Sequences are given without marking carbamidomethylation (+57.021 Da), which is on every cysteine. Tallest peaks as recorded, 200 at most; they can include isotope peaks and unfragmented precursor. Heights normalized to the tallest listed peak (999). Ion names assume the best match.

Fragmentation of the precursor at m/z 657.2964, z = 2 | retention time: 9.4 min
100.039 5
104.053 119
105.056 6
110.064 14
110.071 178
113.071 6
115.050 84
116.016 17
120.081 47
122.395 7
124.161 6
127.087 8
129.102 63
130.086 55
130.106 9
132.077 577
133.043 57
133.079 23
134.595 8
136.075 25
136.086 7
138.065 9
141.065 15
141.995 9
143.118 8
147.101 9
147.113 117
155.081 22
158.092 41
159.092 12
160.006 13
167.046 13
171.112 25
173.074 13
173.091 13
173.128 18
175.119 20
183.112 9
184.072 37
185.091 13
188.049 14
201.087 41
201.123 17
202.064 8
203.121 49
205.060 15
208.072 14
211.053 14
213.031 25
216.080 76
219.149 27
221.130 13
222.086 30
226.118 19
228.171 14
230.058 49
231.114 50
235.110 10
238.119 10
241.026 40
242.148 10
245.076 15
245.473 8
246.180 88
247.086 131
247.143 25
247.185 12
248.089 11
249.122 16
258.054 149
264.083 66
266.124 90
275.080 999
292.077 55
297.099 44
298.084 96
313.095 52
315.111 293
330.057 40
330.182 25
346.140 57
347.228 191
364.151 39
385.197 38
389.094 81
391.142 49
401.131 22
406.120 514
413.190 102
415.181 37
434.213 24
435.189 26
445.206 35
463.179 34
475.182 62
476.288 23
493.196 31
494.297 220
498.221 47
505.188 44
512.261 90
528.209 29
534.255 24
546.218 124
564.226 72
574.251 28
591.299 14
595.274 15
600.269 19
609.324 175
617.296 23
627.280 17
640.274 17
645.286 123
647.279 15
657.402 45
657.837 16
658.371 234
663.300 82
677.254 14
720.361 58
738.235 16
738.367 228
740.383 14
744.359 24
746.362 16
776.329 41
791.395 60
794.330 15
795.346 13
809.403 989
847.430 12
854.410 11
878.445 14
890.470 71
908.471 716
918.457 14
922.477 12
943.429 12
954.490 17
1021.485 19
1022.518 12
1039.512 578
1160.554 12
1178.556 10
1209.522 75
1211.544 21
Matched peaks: 147.113 y1 +K, 246.180 y2 +V, 347.228 y3 +T, 494.297 y4 +F, 609.324 y5 +D, 738.367 y6 +E, 809.403 y7 +A, 908.471 y8 +V, 1039.512 y9 +M, 600.269 y10²⁺ +C, 275.080 b2 +NC, 406.120 b3 +M, 505.188 b4 +V, 129.102 y1-H2O, 130.086 y1-NH3, 228.171 y2-H2O, 476.288 y4-H2O, 720.361 y6-H2O, 791.395 y7-H2O, 258.054 b2-NH3, 389.094 b3-NH3, 247.086 a2, 143.118 internal VA-CO, 171.112 internal VA, 173.091 internal AE-CO, 173.128 internal TV-CO, 183.112 internal TV-H2O, 201.087 internal AE, 201.123 internal TV, 203.121 internal MV-CO, 221.130 internal FT-CO, 231.114 internal MV, 245.076 internal ED, 249.122 internal FT, 264.083 internal CM-CO, 292.077 internal CM, 346.140 internal DFT-H2O, 364.151 internal DFT, 415.181 internal VAED, 463.179 internal AEDF, 493.196 internal EDFT, 104.053 immonium M, 120.081 immonium F, 133.043 immonium C(cam), 105.056 immonium M iso1, 130.106 y1-H2O iso1, 247.185 y2 iso1, 248.089 a2 iso1
Ranked matches:
1. NCMVAEDFTVK (confident)
PTMs: only the fixed ones | Calculated mass: 1312.5792 Da | Matched intensity: 61% | Cleavages seen: 10 of 10 | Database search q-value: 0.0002 | Measured neutral mass: 1312.578 Da | Stretches of unproven order: none

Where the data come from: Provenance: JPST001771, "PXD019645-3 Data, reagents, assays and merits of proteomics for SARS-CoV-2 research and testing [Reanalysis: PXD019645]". Sample conditions: material: cells. The protease used was trypsin. Acquisition was done on Orbitrap Fusion Lumos.